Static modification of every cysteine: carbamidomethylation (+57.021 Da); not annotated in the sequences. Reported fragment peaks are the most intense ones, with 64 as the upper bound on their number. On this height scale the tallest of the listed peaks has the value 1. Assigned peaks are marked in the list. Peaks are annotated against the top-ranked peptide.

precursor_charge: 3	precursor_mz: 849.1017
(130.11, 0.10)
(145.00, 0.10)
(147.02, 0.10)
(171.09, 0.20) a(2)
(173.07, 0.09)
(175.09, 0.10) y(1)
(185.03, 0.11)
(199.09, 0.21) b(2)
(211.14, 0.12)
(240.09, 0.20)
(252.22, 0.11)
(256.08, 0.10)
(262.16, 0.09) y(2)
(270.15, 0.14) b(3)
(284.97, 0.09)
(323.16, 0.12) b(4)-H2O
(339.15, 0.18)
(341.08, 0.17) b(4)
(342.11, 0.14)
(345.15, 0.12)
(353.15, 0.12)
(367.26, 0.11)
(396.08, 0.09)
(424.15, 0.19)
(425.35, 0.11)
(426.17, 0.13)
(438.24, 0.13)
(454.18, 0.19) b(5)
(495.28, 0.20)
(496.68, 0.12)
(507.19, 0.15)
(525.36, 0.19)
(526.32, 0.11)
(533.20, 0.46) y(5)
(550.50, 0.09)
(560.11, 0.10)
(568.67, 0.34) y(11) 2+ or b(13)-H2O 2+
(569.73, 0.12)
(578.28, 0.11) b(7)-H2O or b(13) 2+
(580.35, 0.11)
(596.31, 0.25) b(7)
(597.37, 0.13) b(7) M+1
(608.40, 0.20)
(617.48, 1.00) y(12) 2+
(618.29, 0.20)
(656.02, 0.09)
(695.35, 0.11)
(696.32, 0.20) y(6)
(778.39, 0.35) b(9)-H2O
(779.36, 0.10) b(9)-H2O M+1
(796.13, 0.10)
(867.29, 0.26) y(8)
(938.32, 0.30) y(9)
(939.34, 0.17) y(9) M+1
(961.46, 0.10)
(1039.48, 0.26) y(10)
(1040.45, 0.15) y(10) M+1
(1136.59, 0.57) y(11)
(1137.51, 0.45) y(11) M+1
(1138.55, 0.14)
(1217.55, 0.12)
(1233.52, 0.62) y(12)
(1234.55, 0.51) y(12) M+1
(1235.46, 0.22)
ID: TPAALAALSLTGSGTPPTAGNYPSSSR
Confidence: 0.99
Modified residues: none
Formula: C109H177N31O39
Calculated mass: 2544.2820 Da
Matched intensity: 60%
Measured neutral mass: 2544.283 Da
Order not shown by the fragments: T1-P2, L8-T15, G20-N21, P23-S25

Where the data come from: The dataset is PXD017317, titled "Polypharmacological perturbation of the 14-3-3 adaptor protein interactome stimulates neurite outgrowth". Organism: Rattus norvegicus. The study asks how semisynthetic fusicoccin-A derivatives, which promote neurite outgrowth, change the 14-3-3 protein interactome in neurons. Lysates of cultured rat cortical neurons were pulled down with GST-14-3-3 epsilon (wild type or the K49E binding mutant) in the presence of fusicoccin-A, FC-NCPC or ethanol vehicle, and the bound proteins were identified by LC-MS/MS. Recorded for this sample: material: cortical neuron lysate; time: 7 days in vitro; extract: GST-14-3-3 epsilon pull-down. Enzyme: trypsin. The data come from Orbitrap Fusion. Expect fragment mass errors of up to 0.5 m/z.